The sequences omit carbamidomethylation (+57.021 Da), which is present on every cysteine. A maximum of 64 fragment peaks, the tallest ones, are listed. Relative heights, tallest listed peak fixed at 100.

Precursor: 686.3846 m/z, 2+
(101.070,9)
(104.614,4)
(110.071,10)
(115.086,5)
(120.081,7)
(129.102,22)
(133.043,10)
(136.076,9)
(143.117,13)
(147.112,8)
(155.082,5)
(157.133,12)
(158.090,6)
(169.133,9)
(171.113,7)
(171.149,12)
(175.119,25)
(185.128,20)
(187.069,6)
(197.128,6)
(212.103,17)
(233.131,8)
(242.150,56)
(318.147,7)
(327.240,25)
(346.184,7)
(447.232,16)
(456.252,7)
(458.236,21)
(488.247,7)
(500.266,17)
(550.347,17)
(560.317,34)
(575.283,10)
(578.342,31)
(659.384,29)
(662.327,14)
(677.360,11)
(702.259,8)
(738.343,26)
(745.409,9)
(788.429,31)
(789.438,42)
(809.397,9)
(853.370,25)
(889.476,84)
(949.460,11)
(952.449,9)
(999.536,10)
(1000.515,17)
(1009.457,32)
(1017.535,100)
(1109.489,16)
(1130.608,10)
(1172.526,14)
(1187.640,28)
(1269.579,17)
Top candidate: LAGIQTEVLTGNR
Estimated confidence: very strong
Molecular formula: C58H102N18O20 | Calculated mass: 1370.7518 Da | Explained intensity: 50% | Cleavages seen: 10 of 12 | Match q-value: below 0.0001 | Order taken from the database: L1-A2, G11-N12
Matched peaks: 101.070 imm. Q, 143.117 internal GI-CO, 157.133 a2, 158.090 y1-NH3, 171.113 internal GI, 175.119 y1, 185.128 b2, 242.150 b3, 346.184 y3, 447.232 y4, 500.266 y9-H2O^2, 560.317 y5, 659.384 y6, 788.429 y7, 889.476 y8, 1000.515 y9-NH3, 1017.535 y9, 1130.608 y10, 1187.640 y11
Probable second peptide in the scan: NRPPIPNPYGVDYSPTDR/3 at m/z 686.67, with 488.247 y4, 575.283 y5, 578.342 b5, 738.343 y6, 789.438 b7, 853.370 y7, 1009.457 y9, 1172.526 y10, 1269.579 y11

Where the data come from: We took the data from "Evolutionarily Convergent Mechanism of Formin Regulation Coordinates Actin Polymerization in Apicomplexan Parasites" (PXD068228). In terms of species, the sample is from Toxoplasma gondii ME49. The sample: strain: ME49; extract: in-gel tryptic digest. Proteins were digested with trypsin. The experiment used Orbitrap Eclipse as its mass spectrometer.